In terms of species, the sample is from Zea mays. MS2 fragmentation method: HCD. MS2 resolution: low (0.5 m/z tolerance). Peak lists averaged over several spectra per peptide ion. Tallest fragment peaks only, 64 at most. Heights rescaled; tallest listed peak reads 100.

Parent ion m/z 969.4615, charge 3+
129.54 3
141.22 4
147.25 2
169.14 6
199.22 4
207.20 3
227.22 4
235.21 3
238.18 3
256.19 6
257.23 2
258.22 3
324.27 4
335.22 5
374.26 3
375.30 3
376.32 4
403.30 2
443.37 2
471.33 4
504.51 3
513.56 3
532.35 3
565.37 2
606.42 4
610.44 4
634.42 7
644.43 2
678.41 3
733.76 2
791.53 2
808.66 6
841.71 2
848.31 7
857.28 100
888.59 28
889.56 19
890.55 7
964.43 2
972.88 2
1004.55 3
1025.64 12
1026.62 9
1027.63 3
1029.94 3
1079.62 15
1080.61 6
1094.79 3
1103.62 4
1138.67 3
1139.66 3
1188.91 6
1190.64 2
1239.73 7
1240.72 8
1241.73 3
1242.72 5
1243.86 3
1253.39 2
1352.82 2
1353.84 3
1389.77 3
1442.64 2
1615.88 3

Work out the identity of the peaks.
| m/z | ion |
|---|---|
| 335.22 | y2 +C(+57.02)R |
| 565.37 | y4 +TE |
| 678.41 | y5 +L |
| 888.59 | y7 +PI |
| 1025.64 | y8 +H |
| 1138.67 | y9 +L |
| 1239.73 | y10 +T |
| 1352.82 | y11 +I |
| 841.71 | y14^2 +TDL |
| 169.14 | b2 +PA |
| 256.19 | b3 +S |
| 403.30 | b4 +F |
| 532.35 | b5 +E |
| 238.18 | b3-18 |
| 141.22 | a2 |
| 889.56 | y7 isotope |
| 1026.62 | y8 isotope |

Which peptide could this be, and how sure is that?
PASFEGMENFDTDLITLHPILTEC(+57.02)R (firm, 99%)